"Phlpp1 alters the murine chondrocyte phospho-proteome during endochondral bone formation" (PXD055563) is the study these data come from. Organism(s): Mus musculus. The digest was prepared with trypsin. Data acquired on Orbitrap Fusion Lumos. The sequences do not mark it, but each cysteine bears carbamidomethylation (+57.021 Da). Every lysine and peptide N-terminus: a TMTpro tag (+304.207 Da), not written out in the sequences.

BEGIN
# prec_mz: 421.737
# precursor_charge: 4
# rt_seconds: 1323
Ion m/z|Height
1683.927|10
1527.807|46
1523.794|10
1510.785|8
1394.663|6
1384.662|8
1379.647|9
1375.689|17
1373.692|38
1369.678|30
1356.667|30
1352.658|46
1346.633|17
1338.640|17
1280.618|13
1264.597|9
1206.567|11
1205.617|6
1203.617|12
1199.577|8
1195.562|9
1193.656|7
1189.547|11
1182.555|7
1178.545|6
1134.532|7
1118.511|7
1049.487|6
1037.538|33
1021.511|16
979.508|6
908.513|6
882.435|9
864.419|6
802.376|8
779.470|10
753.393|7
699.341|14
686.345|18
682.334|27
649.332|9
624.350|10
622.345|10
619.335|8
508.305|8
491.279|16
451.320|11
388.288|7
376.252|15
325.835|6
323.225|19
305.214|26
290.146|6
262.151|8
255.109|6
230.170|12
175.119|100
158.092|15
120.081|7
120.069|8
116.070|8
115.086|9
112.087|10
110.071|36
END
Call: ADREEGKDR
Est. probability: 99%
Runners-up: none close
Elemental formula: C57[13C]14H120N18[15N]4O24
Calculated monoisotopic mass: 1682.9197 Da
Share of listed intensity explained: 23%
Cleavages seen: 6 of 8
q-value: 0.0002
Protein match: Polyglutamine-binding protein 1 (Pqbp1, Q91VJ5)
Protein's organism: Mus musculus
Precursor neutral mass: 1682.919 Da
Order not fixed by the main ion series: R3-E4, G6-K7
Assignments:
175.119  y1
305.214  intact tag
491.279  b2
158.092  y1-NH3
376.252  b1
779.470  y4
1683.927  precursor
112.087  imm. R-NH3
1193.656  y7
290.146  y2
908.513  y5